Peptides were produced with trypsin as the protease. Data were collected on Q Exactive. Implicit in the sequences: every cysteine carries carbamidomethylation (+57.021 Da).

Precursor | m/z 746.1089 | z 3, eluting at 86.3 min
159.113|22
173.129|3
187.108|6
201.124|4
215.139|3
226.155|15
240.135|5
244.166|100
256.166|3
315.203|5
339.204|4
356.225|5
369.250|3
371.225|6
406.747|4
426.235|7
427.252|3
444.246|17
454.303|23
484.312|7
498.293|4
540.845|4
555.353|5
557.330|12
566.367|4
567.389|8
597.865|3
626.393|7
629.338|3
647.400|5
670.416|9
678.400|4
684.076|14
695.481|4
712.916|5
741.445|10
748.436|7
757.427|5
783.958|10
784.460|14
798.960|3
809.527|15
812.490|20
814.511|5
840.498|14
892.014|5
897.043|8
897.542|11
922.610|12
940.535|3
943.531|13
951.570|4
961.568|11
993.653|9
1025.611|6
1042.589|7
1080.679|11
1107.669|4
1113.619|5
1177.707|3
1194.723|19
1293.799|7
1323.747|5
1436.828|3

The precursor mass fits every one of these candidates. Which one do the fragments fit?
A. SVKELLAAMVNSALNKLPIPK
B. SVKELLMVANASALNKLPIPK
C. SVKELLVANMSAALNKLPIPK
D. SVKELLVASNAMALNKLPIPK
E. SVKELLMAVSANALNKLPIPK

It is A, SVKELLAAMVNSALNKLPIPK. b and y ion matches: 33 for A, 21 for B, 19 for C, 19 for D and 20 for E.

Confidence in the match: very high, 99%
Fragment ions: 159.113 is a(2), 187.108 is b(2), 226.155 is y(2)-H2O, 244.166 is y(2), 256.166 is int LAA, 315.203 is b(3), 356.225 is int ELL, 369.250 is int LLAA, 371.225 is b(7)^2+, 406.747 is b(8)^2+, 426.235 is b(4)-H2O, 427.252 is int ELLA, 444.246 is b(4), 454.303 is y(4), 484.312 is int KELL, 540.845 is y(10)^2+, 557.330 is b(5), 567.389 is y(5), 597.865 is y(11)^2+, 647.400 is y(12)^2+, 670.416 is b(6), 684.076 is y(19)^3+, 695.481 is y(6), 712.916 is y(13)^2+, 741.445 is b(7), 748.436 is y(14)^2+, 783.958 is y(15)^2+, 784.460 is y(15)^2+ iso1, 809.527 is y(7), 812.490 is b(8), 840.498 is y(16)^2+, 892.014 is b(17)^2+, 897.043 is y(17)^2+, 897.542 is y(17)^2+ iso1, 922.610 is y(8), 940.535 is b(18)^2+, 943.531 is b(9), 961.568 is y(18)^2+, 993.653 is y(9), 1025.611 is y(19)^2+, 1042.589 is b(10), 1080.679 is y(10), 1177.707 is y(11)-NH3, 1194.723 is y(11), 1293.799 is y(12)